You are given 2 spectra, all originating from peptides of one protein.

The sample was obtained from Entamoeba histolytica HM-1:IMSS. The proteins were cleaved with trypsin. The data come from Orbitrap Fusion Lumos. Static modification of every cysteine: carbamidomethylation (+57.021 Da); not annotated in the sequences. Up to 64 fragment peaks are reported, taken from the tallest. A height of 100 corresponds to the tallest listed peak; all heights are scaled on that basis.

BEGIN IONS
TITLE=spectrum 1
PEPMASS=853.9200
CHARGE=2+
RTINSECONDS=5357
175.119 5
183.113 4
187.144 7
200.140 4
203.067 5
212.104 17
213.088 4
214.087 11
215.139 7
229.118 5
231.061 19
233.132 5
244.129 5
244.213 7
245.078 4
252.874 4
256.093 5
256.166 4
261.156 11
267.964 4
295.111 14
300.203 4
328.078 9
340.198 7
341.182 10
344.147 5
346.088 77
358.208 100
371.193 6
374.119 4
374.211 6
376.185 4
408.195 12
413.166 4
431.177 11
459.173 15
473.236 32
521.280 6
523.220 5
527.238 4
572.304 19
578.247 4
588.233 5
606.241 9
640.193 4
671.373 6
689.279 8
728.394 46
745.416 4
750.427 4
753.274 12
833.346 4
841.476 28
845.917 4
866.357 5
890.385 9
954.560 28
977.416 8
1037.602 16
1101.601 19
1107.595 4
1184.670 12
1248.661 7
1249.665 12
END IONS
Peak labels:
261.156: y2
358.208: y3
473.236: y4
572.304: y5
671.373: y6
728.394: y7
841.476: y8
954.560: y9
1101.601: y10
1248.661: y11
231.061: b2
346.088: b3
459.173: b4
606.241: b5
753.274: b6
866.357: b7
244.129: y2-NH3
340.198: y3-H2O
341.182: y3-NH3
1037.602: y10-CH4SO
1184.670: y11-CH4SO
328.078: b3-H2O
588.233: b5-H2O
689.279: b6-CH4SO
203.067: a2
431.177: a4
578.247: a5
212.104: PN internal
213.088: DP internal
229.118: DL internal
256.166: GVV internal
295.111: FM(ox) internal
344.147: DDL internal
371.193: GVVD internal
374.211: M(ox)LL internal
376.185: DLF internal
408.195: LFM(ox) internal
521.280: LFM(ox)L internal
523.220: DLFM(ox) internal
Call: DDDLFM(ox)LLGVVDPNK [confident]

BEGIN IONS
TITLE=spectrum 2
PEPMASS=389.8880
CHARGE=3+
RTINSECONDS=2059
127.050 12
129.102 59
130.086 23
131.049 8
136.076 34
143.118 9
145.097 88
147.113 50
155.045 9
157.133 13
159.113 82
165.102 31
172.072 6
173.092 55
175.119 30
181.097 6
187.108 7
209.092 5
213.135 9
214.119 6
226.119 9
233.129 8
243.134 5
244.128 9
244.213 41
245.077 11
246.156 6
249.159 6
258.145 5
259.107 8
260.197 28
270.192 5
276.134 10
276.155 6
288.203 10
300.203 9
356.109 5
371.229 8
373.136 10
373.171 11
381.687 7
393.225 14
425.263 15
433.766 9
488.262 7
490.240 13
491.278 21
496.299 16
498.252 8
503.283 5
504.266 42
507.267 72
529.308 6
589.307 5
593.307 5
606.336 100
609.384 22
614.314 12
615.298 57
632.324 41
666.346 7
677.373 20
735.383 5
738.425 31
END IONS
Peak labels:
175.119: y1
288.203: y2
425.263: y3
213.135: y3^2
496.299: y4
609.384: y5
738.425: y6
433.766: y7^2
491.278: y8^2
187.108: b2
270.192: y2-H2O
488.262: b9-H2O^2
159.113: a2
371.229: KEL internal
373.171: DKE internal
Call: SVDKELAHIR [confident]

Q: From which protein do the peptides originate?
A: AP-2 complex subunit alpha (EHI_045710, A0A8U0WPP0).

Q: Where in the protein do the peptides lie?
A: SVDKELAHIR (30-39), DDDLFMLLGVVDPNK (628-642).

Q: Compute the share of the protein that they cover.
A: Sequence coverage: 25/961 residues, 3%.